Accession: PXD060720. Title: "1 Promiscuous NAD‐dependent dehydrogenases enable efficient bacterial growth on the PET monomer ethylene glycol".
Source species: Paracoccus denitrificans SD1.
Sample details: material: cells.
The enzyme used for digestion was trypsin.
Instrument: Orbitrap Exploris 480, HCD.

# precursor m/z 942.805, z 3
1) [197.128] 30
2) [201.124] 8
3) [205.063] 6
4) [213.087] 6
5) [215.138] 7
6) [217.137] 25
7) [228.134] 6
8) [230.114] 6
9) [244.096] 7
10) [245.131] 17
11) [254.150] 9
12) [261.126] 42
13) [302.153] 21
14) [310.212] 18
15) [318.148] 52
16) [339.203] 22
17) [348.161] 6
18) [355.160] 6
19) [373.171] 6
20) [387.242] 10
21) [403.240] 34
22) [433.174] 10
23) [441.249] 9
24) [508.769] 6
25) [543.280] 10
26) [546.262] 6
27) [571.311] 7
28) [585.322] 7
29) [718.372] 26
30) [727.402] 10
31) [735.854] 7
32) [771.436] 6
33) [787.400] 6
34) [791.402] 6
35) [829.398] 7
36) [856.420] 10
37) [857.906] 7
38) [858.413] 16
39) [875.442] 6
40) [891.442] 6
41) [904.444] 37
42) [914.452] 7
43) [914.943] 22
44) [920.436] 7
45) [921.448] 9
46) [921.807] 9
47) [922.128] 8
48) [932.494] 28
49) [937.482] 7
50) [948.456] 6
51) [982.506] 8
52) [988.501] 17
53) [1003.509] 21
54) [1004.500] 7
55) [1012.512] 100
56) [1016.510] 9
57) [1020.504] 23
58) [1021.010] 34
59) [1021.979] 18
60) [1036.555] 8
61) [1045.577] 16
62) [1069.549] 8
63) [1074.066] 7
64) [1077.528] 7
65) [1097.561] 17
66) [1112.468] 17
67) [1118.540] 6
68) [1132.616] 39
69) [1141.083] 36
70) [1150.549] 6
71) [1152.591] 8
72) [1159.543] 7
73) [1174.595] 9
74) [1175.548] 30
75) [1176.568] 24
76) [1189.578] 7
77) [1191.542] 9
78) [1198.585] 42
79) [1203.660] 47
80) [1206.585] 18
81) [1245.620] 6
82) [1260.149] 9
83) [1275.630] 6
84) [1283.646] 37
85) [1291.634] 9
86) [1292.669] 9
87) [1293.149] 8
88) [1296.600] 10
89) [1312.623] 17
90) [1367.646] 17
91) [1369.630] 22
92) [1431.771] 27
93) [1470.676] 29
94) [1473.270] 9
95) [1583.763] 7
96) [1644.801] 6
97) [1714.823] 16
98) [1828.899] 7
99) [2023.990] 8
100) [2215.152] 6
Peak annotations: 904.44 (y8) | 1003.51 (y9) | 1118.54 (y10) | 1175.55 (y11) | 1312.62 (y12) | 1369.63 (y13) | 1470.68 (y14) | 735.85 (y14++) | 1583.76 (y15) | 1714.82 (y16) | 857.91 (y16++) | 914.45 (y17++) | 2023.99 (y19) | 1012.51 (y19++) | 1097.56 (y21++) | 1141.08 (y22++) | 1198.59 (y23++) | 1283.65 (y25++) | 261.13 (b2) | 318.15 (b3) | 546.26 (b5) | 1189.58 (y23-H2O++) | 197.13 (b2-CH4SO) | 254.15 (b3-CH4SO) | 302.15 (int. MAV) | 310.21 (int. LPV) | 373.17 (int. GIDS) | 433.17 (int. M(ox)GID)
What it could be:
1. LM(ox)GIDSGLPVIMITGHGDVPMAVEAMR | firm
PTMs: oxidation on M2
Calculated monoisotopic mass: 2825.3948 Da
Explained intensity: 42%
Protein match: Two component, sigma54 specific, transcriptional regulator, Fis family (Pden_2964, A1B6A4)
Organism: Paracoccus denitrificans